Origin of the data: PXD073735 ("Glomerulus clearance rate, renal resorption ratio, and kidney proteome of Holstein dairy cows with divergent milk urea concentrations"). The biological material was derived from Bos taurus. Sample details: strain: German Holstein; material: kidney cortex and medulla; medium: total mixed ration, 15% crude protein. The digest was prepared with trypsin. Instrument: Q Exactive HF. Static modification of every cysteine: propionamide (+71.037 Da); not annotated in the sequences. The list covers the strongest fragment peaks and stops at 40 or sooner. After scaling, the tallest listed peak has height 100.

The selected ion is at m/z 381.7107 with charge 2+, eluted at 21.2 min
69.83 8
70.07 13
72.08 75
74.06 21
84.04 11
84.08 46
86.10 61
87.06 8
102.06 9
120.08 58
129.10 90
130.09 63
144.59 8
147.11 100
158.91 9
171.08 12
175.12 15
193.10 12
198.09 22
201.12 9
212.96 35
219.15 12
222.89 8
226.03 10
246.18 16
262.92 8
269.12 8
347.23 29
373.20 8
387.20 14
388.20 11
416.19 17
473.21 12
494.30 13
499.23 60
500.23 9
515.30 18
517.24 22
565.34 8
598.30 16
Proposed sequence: QS(-h2o)AFTVK
Certainty: fairly high
Modified residues: dehydration on S2
Calculated monoisotopic mass: 761.4072 Da
Precursor error: -0.4 ppm
Backbone bonds with an ion: 5 of 6
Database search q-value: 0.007
Protein's organism: Bos taurus
Precursor neutral mass: 761.407 Da
Identified fragments: 72.08 -> immonium V | 74.06 -> immonium T | 84.04 -> immonium Q-NH3 | 84.08 -> immonium K-NH3 | 120.08 -> immonium F | 129.10 -> y1-H2O+ | 130.09 -> y1-NH3+ | 147.11 -> y1+ | 198.09 -> b2+ | 201.12 -> int(TV) | 246.18 -> y2+ | 269.12 -> b3+ | 347.23 -> y3+ | 388.20 -> a4+ | 416.19 -> b4+ | 494.30 -> y4+ | 499.23 -> b5-H2O+ | 517.24 -> b5+ | 565.34 -> y5+ | 598.30 -> b6-H2O+